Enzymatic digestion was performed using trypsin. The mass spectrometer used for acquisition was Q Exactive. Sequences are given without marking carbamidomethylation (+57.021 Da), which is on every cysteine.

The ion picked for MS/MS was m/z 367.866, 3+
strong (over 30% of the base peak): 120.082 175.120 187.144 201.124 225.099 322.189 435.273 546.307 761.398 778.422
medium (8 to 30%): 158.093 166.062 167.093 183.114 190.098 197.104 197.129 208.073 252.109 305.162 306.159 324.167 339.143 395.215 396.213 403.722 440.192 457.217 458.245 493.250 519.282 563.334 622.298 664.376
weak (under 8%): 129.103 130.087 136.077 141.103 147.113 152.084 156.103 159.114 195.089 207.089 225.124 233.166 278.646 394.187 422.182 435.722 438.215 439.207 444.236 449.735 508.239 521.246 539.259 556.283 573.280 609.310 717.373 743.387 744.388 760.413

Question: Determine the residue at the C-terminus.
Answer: Arginine (R).

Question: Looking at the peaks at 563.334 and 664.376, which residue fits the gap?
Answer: gap=101.042; residue=threonine (T); residue mass=101.048

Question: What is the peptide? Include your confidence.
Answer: {"VSHNTQLFR": 0.99}

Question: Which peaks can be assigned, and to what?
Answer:
175.12 → y1 +R
322.19 → y2 +F
435.27 → y3 +L
563.33 → y4 +Q
664.38 → y5 +T
778.42 → y6 +N
458.25 → y7^2+ +H
324.17 → b3 +VSH
438.22 → b4 +N
539.26 → b5 +T
158.09 → y1-17
305.16 → y2-17
546.31 → y4-17
760.41 → y6-18
761.40 → y6-17
449.74 → y7-17^2+
493.25 → y8-17^2+
306.16 → b3-18
521.25 → b5-18
159.11 → a2
197.10 → SH-28 internal
207.09 → SH-18 internal
225.10 → SH internal
252.11 → HN internal
339.14 → SHN internal
440.19 → SHNT internal
120.08 → imm F

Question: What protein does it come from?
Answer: NADH-cytochrome b5 reductase-like protein (CBR2, P83291), residues 89 to 97.

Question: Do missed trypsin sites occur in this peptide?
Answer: Missed sites: 0.